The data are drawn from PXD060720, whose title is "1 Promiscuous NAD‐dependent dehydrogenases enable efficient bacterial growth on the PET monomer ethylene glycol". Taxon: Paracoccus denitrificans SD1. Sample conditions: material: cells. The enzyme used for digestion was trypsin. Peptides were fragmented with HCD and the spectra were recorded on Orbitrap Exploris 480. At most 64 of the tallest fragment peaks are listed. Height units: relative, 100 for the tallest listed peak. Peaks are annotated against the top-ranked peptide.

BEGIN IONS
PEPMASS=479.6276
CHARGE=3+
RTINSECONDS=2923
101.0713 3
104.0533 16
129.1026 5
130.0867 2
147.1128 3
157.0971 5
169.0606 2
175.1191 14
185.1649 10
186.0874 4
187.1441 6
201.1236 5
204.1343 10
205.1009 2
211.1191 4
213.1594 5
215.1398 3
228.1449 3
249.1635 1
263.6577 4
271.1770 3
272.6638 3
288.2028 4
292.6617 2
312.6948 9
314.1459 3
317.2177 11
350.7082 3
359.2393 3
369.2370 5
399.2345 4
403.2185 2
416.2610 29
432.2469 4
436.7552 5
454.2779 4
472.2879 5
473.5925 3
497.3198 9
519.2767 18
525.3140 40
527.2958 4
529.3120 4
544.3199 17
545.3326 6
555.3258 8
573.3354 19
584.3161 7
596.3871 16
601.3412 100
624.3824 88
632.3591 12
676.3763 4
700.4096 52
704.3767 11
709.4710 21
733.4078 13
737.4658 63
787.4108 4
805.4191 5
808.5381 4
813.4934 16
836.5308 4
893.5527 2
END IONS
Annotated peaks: 601.3412 -> y6, 624.3824 -> b6, 737.4658 -> b7, 700.4096 -> y7, 525.3140 -> b5, 416.2610 -> y4, 709.4710 -> a7, 544.3199 -> y5, 596.3871 -> a6, 813.4934 -> y8, 175.1191 -> y1, 185.1649 -> int IV-CO, 312.6948 -> b6 2+, 497.3198 -> a5, 584.3161 -> y6-NH3, 157.0971 -> int VG, 213.1594 -> int IV, 369.2370 -> b7 2+, 129.1026 -> int VG-CO, 201.1236 -> int SI, 186.0874 -> int GQ, 454.2779 -> int RPSI, 527.2958 -> y5-NH3, 836.5308 -> b8, 399.2345 -> y4-NH3, 288.2028 -> y2, 808.5381 -> a8, 211.1191 -> b2-NH3, 101.0713 -> imm(Q), 271.1770 -> y2-NH3, 314.1459 -> int GQGA, 359.2393 -> y3, 228.1449 -> b2, 350.7082 -> y7 2+, 272.6638 -> y5 2+, 893.5527 -> b9, 292.6617 -> y6-NH3 2+
Proposed peptides: {"ARPSIVIVGQGAIR": "secure"}
PTMs: none
Molecular formula: C63H113N21O17
Precursor mass error: -0.9 ppm
Share of listed intensity explained: 76%
Bond coverage: 10 of 13
Protein match: NADH-quinone oxidoreductase (Pden_2241, A1B489)
Protein positions: 440-453
Measured neutral mass: 1435.861 Da
Likely interfering peptide: RITTTMTLSDLGK/3 at m/z 479.60, with 147.1128 -> y1, 204.1343 -> y2, 317.2177 -> y3, 432.2469 -> y4, 472.2879 -> b4, 519.2767 -> y5, 573.3354 -> b5, 632.3591 -> y6, 704.3767 -> b6, 733.4078 -> y7, 805.4191 -> b7